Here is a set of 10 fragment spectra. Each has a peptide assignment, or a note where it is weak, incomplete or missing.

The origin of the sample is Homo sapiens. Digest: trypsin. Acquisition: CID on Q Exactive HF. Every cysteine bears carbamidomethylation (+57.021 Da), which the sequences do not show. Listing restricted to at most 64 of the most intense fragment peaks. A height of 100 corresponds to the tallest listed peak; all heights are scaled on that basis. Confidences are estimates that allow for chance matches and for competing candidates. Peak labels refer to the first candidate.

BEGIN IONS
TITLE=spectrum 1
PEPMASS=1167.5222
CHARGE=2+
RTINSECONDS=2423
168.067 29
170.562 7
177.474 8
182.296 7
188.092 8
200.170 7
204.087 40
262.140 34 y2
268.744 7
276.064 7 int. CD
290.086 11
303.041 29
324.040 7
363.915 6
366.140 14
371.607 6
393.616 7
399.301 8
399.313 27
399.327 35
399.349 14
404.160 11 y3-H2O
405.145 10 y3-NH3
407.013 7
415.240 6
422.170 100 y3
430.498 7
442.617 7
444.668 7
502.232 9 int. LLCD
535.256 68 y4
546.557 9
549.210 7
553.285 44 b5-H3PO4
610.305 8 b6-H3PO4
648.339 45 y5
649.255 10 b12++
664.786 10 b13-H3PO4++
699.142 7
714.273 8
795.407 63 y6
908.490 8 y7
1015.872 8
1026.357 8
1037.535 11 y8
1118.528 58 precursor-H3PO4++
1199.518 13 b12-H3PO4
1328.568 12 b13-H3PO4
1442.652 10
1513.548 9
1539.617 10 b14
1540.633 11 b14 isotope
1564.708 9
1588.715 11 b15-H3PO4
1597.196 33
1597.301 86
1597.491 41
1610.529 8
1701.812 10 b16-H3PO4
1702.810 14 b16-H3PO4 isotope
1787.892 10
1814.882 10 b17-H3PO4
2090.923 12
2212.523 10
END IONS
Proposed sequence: VNRNS[Phospho]GSCLGGDEIFLLCDK
Probability correct: 0.80
Lower-ranked matches: VNRNSGS[Phospho]CLGGDEIFLLCDK [0.10]
These differ only in where the modification sits.

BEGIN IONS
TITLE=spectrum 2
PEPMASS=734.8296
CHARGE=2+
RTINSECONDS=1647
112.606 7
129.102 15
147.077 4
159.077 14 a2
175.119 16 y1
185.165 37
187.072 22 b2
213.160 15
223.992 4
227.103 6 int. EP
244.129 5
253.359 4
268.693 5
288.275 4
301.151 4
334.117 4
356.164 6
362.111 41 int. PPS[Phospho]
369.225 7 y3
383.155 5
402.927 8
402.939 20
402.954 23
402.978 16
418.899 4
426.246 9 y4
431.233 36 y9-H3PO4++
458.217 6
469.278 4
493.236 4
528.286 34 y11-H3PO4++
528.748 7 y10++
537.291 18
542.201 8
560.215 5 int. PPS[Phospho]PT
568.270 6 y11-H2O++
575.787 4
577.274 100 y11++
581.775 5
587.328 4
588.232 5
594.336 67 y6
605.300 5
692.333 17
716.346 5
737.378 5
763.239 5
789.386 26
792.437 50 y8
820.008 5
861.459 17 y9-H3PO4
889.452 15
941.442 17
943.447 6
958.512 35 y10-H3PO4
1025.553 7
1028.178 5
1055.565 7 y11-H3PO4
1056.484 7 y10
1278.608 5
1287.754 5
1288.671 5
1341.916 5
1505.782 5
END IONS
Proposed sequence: DAEPPS[Phospho]PTPAGPPR
Probability correct: 0.99

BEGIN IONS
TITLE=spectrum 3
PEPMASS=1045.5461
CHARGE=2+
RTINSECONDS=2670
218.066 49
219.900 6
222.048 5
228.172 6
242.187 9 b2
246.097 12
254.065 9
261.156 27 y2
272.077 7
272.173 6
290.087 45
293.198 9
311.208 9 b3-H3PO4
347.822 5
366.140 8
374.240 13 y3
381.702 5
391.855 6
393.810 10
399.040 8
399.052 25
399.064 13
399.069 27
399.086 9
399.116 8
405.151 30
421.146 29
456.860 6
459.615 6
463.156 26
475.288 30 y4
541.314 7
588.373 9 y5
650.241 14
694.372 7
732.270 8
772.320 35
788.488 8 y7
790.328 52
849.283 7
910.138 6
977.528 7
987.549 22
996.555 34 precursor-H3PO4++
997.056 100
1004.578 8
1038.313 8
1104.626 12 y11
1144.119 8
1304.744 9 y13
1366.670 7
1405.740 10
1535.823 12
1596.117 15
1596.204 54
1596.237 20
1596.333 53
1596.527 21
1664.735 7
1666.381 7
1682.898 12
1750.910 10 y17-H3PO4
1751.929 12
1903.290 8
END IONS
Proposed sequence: KLS[Phospho]FTESLTSGASLLTLNK
Probability correct: 0.75
Lower-ranked matches: KLSFT[Phospho]ESLTSGASLLTLNK [0.20]
These differ only in where the modification sits.

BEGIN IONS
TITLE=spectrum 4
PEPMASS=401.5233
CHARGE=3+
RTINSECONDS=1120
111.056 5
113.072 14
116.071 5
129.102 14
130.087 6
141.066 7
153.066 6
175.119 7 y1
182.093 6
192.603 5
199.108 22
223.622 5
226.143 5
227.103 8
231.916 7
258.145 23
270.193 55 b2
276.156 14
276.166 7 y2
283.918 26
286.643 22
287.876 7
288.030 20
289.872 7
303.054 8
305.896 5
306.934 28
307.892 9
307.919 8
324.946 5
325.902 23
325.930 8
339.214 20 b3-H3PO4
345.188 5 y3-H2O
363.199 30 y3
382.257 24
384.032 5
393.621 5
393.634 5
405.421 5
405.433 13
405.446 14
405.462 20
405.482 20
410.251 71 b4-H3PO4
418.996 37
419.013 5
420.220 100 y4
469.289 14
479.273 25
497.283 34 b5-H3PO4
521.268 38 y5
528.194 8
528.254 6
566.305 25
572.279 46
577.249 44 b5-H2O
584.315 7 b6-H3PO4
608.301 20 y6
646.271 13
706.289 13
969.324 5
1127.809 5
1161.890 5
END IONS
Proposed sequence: RLS[Phospho]ASSTGSTR
Probability correct: 0.95

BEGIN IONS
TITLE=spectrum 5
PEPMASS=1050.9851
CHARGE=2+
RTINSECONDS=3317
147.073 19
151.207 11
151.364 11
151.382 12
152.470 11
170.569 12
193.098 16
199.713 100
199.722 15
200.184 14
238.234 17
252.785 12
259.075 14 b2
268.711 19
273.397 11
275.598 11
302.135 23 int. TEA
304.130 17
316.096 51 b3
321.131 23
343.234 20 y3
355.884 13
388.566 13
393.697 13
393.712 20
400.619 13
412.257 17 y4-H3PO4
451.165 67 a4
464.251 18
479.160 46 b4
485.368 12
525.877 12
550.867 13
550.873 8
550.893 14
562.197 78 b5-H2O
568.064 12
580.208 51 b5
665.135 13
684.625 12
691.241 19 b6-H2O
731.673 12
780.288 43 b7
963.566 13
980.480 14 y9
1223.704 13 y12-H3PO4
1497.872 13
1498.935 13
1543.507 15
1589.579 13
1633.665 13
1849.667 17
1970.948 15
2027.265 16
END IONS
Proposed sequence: [Gln->pyro-Glu]-QM[Oxidation]GYTEAIEVIQAASS[Phospho]PVK
Probability correct: 0.85

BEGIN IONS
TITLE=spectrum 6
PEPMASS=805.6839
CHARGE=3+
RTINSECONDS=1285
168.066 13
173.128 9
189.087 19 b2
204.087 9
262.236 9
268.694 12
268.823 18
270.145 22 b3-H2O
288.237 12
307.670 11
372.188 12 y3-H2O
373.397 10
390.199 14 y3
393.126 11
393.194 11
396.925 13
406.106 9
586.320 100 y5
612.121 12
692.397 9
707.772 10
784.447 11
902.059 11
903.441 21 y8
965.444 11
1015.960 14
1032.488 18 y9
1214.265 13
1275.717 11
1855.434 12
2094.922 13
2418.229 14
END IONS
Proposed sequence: STVTGERQS[Phospho]GDGQESTEPVENK
Probability correct: 0.45
Lower-ranked matches: STVT[Phospho]GERQSGDGQESTEPVENK [0.15]
These differ only in where the modification sits.

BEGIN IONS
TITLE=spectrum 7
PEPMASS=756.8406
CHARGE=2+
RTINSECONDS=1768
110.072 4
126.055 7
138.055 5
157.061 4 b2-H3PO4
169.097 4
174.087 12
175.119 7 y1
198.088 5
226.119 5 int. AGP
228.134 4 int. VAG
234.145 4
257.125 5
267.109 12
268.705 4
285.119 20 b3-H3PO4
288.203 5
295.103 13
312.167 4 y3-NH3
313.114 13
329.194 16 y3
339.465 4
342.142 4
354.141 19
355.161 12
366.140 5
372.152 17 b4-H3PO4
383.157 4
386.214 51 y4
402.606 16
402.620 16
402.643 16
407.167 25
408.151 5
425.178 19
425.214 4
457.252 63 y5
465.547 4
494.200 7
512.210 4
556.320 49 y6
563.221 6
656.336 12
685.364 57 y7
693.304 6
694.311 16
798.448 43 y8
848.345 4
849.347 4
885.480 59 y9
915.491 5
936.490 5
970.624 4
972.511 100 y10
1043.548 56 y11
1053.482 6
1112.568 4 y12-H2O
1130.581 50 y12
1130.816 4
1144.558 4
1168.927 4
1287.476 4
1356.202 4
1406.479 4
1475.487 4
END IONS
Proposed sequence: S[Phospho]SQSASSLEVAGPGR
Probability correct: 0.55
Lower-ranked matches: SS[Phospho]QSASSLEVAGPGR [0.45]
These differ only in where the modification sits.

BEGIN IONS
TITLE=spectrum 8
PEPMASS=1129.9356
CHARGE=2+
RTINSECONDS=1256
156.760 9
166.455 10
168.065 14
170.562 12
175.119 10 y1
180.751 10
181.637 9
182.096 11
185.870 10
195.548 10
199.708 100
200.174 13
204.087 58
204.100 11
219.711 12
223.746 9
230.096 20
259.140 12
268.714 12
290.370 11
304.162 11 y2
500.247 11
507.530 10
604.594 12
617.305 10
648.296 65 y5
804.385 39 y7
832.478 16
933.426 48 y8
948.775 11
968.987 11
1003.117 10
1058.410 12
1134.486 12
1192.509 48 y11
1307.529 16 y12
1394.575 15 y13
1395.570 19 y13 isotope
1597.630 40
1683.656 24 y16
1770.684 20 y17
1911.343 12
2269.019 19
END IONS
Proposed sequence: SGPCSSSSDSDSGDEGVSQEER
Probability correct: 0.90

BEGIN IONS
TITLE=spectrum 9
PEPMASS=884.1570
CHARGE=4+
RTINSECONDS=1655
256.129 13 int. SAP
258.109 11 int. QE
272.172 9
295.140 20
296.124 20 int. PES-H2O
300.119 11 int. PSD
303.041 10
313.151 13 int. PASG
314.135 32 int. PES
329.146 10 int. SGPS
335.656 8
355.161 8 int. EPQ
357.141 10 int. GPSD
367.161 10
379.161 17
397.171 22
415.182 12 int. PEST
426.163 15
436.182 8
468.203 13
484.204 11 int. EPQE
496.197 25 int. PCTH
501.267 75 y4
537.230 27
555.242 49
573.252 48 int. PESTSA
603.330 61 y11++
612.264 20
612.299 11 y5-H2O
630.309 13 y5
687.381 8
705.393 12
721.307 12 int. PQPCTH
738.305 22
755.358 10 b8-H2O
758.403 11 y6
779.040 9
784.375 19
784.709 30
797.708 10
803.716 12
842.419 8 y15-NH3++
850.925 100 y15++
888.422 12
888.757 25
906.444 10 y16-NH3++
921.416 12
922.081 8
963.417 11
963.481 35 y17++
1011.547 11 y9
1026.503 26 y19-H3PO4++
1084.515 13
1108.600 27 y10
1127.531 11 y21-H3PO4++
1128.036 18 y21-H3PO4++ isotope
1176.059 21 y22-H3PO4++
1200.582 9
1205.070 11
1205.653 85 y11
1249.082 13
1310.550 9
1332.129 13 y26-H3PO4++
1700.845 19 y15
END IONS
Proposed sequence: SLPESTSAPASGPSDGS[Phospho]PQPCTHPPGPVKEPQEK
Probability correct: 0.85

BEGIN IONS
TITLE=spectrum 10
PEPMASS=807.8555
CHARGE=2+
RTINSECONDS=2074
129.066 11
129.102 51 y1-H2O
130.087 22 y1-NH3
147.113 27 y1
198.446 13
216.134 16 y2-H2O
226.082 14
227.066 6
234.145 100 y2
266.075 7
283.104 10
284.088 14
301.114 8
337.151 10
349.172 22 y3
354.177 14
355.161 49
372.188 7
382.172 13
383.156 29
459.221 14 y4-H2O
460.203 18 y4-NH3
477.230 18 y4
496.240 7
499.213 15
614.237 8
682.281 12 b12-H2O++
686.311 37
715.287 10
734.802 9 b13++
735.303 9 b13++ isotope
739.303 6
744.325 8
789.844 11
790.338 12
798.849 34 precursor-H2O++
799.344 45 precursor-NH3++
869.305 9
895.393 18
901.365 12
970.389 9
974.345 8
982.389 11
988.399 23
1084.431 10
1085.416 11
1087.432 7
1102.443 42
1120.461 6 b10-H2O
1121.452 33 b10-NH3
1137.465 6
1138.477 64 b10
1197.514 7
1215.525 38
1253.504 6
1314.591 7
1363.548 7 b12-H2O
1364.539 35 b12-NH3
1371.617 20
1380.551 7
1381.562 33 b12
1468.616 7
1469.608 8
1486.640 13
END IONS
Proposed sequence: RDGVLDS[Phospho]VTDQDSK
Probability correct: 0.80
Lower-ranked matches: RDGVLDSVT[Phospho]DQDSK [0.05]
These differ only in where the modification sits.